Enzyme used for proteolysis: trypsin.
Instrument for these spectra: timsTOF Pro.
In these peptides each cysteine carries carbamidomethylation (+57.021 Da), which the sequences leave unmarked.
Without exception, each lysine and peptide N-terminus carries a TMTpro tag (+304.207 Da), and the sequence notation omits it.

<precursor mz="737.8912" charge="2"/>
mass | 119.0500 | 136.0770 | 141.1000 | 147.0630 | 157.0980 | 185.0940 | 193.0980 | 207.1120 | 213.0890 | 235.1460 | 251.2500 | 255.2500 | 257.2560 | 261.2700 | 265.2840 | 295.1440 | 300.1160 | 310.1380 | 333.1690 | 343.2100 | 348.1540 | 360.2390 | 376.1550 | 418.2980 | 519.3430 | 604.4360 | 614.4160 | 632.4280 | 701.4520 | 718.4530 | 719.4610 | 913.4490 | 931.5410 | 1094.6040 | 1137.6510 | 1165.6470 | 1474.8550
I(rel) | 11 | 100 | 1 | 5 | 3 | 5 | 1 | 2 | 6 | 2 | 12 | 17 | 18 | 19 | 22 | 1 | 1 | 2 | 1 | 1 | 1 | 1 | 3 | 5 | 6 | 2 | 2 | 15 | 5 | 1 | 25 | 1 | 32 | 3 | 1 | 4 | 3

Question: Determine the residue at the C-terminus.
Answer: Alanine, symbol A.

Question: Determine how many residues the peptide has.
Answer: Its length is 11 residues.

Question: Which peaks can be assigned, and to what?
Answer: y3 +YGA 310.1380, b1 +L 418.2980, b2 +T 519.3430, b3 +I 632.4280, b4 +S 719.4610, b6 +PD 931.5410, b7 +Y 1094.6040, b8 +A 1165.6470, b3-H2O 614.4160, b4-H2O 701.4520, a3 604.4360, a8 1137.6510, int. SPD 300.1160, Imm-Y 136.0770

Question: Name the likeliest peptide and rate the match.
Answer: {"LTISPDYAYGA": "99%"}